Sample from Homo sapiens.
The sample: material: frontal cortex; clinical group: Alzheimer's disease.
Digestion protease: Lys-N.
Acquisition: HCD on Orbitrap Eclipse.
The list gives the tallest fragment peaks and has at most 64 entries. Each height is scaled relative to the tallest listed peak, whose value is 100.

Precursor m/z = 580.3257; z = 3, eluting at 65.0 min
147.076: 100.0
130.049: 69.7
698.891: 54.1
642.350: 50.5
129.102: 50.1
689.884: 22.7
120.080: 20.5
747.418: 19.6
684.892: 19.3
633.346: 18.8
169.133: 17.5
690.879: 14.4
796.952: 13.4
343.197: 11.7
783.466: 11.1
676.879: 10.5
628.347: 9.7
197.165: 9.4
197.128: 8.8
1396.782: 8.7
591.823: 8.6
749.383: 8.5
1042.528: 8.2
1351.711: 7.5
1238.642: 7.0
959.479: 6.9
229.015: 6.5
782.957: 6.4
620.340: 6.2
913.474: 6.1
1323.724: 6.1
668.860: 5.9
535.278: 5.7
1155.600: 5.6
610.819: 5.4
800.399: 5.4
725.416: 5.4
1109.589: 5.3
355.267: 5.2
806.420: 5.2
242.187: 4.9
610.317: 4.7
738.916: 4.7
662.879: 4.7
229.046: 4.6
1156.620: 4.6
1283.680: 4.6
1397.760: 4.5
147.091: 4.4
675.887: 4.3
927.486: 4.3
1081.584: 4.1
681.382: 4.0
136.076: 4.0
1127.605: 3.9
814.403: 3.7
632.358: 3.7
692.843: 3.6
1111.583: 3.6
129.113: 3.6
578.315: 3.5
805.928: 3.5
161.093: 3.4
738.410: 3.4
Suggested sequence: KLLEGEENRITIPVQ (0.99)
Monoisotopic mass: 1737.9625 Da; Mass error: -4.2 ppm; Explained intensity: 60%; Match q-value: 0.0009; Protein match: Glial fibrillary acidic protein (GFAP, P14136); Observed mass: 1737.955 Da
Annotation: immonium R = 129.113 | y1-NH3 = 130.049 | y1 = 147.076 | b3-H2O++ = 169.133 | int PV = 197.128 | b2 = 242.187 | y3 = 343.197 | b3 = 355.267 | b9++ = 535.278 | b10++ = 591.823 | y11++ = 628.347 | b11-H2O++ = 633.346 | b11++ = 642.350 | b12-H2O++ = 689.884 | b12++ = 698.891 | b13-H2O++ = 738.410 | b13-NH3++ = 738.916 | b13++ = 747.418 | b14++ = 796.952 | y14++ = 805.928 | b8 = 913.474 | y11-NH3 = 1238.642 | b11 = 1283.680 | b12 = 1396.782